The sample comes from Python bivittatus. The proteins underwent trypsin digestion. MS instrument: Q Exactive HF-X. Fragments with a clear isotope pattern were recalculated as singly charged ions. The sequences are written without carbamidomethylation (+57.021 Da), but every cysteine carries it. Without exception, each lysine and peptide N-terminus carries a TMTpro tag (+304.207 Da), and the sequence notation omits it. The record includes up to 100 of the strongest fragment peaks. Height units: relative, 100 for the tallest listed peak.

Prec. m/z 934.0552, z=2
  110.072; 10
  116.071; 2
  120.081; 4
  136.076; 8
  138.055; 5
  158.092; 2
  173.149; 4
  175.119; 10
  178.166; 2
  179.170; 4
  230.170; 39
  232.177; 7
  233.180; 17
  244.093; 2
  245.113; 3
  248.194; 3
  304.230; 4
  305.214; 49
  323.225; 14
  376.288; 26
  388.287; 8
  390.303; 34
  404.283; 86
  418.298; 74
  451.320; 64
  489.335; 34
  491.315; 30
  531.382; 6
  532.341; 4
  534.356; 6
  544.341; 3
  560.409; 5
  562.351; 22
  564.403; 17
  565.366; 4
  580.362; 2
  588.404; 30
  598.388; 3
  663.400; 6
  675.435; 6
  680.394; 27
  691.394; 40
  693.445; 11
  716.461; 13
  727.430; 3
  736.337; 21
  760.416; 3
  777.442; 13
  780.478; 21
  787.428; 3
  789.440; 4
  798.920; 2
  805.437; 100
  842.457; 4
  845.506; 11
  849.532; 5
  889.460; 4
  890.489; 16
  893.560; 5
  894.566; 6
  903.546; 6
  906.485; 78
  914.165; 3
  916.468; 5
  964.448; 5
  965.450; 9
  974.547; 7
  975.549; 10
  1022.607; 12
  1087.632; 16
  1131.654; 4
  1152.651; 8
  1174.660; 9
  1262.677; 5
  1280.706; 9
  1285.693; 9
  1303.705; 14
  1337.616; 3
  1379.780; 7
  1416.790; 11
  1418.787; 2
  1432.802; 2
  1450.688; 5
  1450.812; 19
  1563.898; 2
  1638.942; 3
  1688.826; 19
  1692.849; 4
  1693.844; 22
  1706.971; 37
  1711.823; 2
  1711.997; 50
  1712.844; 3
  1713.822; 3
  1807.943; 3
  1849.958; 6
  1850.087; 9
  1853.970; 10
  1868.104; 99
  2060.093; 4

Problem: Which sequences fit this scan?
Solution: IAVQEELSEIK
Match probability: 0.99

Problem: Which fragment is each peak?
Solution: 305.214 tag ion, 390.303 a1, 418.298 b1, 451.320 y1, 489.335 b2, 560.409 a3, 564.403 y2, 588.404 b3, 675.435 y3-H2O, 693.445 y3, 716.461 b4, 780.478 y4, 845.506 b5, 893.560 y5, 974.547 b6, 1022.607 y6, 1087.632 b7, 1174.660 b8, 1262.677 y8-NH3, 1285.693 b9-H2O, 1303.705 b9, 1416.790 b10

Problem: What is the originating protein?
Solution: Golgin subfamily A member 4 isoform X1 (GOLGA4, A0A9F5IXR8), residues 1202 to 1212.

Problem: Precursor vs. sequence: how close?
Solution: Theoretical m/z = 934.0552, thus error = 0.0 ppm.

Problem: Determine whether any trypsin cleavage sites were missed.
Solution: None were missed.

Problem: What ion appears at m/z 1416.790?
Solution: m/z 1416.790 is identified as b10, representing the first 10 residues (IAVQEELSEI), charge 1+.